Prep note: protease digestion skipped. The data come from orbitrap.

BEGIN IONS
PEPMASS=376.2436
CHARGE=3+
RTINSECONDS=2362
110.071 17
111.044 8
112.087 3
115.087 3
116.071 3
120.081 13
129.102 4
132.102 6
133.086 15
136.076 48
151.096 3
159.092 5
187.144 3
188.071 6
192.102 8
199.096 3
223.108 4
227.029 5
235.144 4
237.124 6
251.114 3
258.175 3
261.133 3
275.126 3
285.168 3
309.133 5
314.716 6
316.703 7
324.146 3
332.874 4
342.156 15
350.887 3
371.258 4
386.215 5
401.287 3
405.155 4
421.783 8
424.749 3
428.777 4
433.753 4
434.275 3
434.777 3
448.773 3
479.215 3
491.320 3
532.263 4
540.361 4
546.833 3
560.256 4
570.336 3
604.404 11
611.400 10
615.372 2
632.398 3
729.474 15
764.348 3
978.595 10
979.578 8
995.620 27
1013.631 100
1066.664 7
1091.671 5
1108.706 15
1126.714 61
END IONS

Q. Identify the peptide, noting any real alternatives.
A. QRTIARLRL (confident, 99%)

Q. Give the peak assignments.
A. 1126.714 [parent], 995.620 [b8], 611.400 [y5-NH3], 978.595 [b8-NH3], 421.783 [y7²⁺], 314.716 [y5²⁺], 132.102 [y1], 386.215 [b3], 371.258 [y6²⁺], 540.361 [y4-NH3], 401.287 [y3], 112.087 [imm. R-NH3], 570.336 [b5], 285.168 [b2], 491.320 [y8-NH3²⁺]

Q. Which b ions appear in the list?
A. b2, b3, b5 and b8.

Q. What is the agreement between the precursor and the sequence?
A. Expected m/z 376.2438; deviation -0.4 ppm.

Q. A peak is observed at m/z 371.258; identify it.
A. Ion y6²⁺ is the peak at m/z 371.258: the last 6 residues (IARLRL), charge 2+.